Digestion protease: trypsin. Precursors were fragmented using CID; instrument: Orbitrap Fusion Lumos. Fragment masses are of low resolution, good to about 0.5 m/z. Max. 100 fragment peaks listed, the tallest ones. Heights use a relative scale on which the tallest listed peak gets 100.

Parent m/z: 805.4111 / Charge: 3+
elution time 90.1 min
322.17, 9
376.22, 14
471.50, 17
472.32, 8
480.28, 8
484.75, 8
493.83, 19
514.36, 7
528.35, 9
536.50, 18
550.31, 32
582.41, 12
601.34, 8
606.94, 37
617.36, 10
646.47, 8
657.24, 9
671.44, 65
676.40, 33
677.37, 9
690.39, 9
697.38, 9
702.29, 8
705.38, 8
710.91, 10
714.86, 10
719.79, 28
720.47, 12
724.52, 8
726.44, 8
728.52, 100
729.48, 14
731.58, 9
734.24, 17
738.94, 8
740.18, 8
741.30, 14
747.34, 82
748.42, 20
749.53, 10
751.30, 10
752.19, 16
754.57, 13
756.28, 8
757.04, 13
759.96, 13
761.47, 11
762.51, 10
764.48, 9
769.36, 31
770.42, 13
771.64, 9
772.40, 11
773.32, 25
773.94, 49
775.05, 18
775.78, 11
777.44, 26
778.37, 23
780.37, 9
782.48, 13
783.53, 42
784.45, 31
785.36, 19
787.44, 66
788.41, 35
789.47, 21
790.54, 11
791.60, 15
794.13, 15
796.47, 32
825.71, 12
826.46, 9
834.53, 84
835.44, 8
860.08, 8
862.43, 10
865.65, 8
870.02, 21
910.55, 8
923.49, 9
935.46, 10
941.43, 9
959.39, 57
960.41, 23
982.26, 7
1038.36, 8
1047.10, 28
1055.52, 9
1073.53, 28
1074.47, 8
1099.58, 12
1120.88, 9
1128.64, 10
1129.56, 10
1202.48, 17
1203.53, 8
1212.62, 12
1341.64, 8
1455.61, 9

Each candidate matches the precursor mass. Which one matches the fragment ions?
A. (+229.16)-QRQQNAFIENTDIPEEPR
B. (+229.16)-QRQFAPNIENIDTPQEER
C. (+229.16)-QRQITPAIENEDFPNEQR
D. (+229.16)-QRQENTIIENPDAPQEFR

(+229.16)-QRQENTIIENPDAPQEFR (D). Count of matched b and y ions: 8 for A, 11 for B, 6 for C and 26 for D.

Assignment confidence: 99%
Explained peaks:
- b10 2+, 728.52
- b12 2+, 834.53
- y6, 747.34
- b9 2+, 671.44
- y8, 959.39
- b8 2+, 606.94
- y5, 676.40
- b7 2+, 550.31
- y9, 1073.53
- b16 2+, 1047.10
- y8 iso1, 960.41
- b13 2+, 870.02
- y6 iso1, 748.42
- b6 2+, 493.83
- y10, 1202.48
- b8, 1212.62
- b7, 1099.58
- y12 2+, 714.86
- y7, 862.43
- b17 2+, 1120.88
- y8-H2O, 941.43
- y5 iso1, 677.37
- y2, 322.17
- b10, 1455.61
- y10 iso1, 1203.53
- y9 iso1, 1074.47
- y8 2+, 480.28
- y13-H2O 2+, 756.28
- b9, 1341.64
- b2, 514.36